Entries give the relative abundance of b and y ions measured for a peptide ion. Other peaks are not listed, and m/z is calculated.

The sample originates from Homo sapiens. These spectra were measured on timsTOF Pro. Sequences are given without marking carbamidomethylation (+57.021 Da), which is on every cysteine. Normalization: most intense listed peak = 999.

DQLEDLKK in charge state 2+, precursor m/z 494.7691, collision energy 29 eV
244.093	536	b2
275.208	337	y2
388.292	522	y3
486.219	767	b4
503.319	728	y4
601.246	794	b5
632.361	767	y5
745.445	999	y6
873.504	232	y7

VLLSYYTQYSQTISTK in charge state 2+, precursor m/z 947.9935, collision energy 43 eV
213.160	653	b2
248.160	624	y2
335.193	999	y3
448.277	335	y4
549.324	560	y5
576.339	393	b5
677.383	583	y6
739.403	445	b6
764.415	58	y7
840.450	352	b7
927.478	554	y8
968.509	266	b8
1055.537	271	y9
1156.584	335	y10
1319.648	497	y11

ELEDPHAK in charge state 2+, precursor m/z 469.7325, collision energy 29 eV
243.134	999	b2
355.209	561	y3
452.262	578	y4
567.289	685	y5
696.331	784	y6
809.415	438	y7

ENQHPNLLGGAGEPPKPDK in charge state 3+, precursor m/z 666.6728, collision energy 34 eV
341.200	999	y6^2
417.199	731	b7^2
487.287	80	y4
509.210	485	b4
526.772	565	y11^2
530.762	847	b10^2
584.340	420	y5
659.313	724	b13^2
681.393	724	y6
720.306	680	b6
813.934	789	y16^2
833.390	282	b7
867.457	449	y8
946.474	717	b8
995.516	290	y10
1003.496	760	b9
1052.537	536	y11
1060.517	572	b10
1278.705	348	y13

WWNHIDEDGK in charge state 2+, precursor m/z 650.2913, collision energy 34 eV
319.161	502	y3
448.204	415	y4
563.231	802	y5
624.268	513	b4
676.315	999	y6
813.374	49	y7
852.379	262	b6
927.417	328	y8
981.421	251	b7
1153.470	339	b9

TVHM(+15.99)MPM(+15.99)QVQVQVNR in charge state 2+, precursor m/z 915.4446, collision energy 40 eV
388.230	765	y3
485.218	657	b4
516.289	999	y4
615.357	693	y5
616.258	585	b5
743.416	864	y6
970.543	819	y8
1087.473	504	b9
1214.631	216	y10
1314.600	621	b11

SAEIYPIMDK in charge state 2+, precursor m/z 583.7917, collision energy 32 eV
262.140	484	y2
288.119	737	b3
393.180	999	y3
401.203	293	b4
506.264	459	y4
564.266	293	b5
603.317	616	y5
766.380	424	y6
879.464	651	y7
905.444	222	b8
1008.507	333	y8
1079.544	227	y9